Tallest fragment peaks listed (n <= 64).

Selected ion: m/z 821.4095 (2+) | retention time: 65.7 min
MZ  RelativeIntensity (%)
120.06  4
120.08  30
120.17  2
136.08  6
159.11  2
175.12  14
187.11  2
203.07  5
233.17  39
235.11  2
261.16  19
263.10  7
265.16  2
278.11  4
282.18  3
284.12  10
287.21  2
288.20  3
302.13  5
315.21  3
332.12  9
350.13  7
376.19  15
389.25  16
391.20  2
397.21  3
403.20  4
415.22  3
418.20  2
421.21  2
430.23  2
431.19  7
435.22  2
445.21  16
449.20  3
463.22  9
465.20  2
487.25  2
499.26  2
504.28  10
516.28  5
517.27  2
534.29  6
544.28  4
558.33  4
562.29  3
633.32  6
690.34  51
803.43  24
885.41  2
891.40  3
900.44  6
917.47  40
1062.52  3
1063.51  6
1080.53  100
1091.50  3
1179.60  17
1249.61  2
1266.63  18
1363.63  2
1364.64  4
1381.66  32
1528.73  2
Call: LFDSVYNLGEDTIR
Estimated probability: 99%
Monoisotopic mass: 1640.8046 Da | Share of listed intensity explained: 90% | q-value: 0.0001 | Precursor neutral mass: 1640.804 Da | Order not fixed by the main ion series: none
Fragment ions: 120.08: imm(F), 136.08: imm(Y), 159.11: internal-SV-CO, 175.12: y1, 187.11: internal-SV, 203.07: internal-DS, 233.17: a2, 235.11: internal-FD-CO, 261.16: b2, 263.10: internal-FD, 278.11: internal-YN, 284.12: internal-DSV-H2O, 288.20: y2, 302.13: internal-DSV, 332.12: internal-FDS-H2O, 350.13: internal-FDS, 376.19: b3, 389.25: y3, 391.20: internal-YNL, 435.22: a4, 445.21: b4-H2O, 449.20: internal-FDSV, 463.22: b4, 465.20: internal-DSVY, 487.25: y4-NH3, 504.28: y4, 534.29: a5, 544.28: b5-H2O, 562.29: b5, 633.32: y5, 690.34: y6, 803.43: y7, 900.44: y8-NH3, 917.47: y8, 1062.52: y9-H2O, 1063.51: y9-NH3, 1080.53: y9, 1179.60: y10, 1249.61: y11-NH3, 1266.63: y11, 1364.64: y12-NH3, 1381.66: y12, 1528.73: y13

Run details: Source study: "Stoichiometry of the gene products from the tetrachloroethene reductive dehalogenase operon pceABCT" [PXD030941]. Source organism: Dehalobacter restrictus. Proteolysis was carried out with trypsin. Fragmentation by HCD; spectra measured on Orbitrap Exploris 480.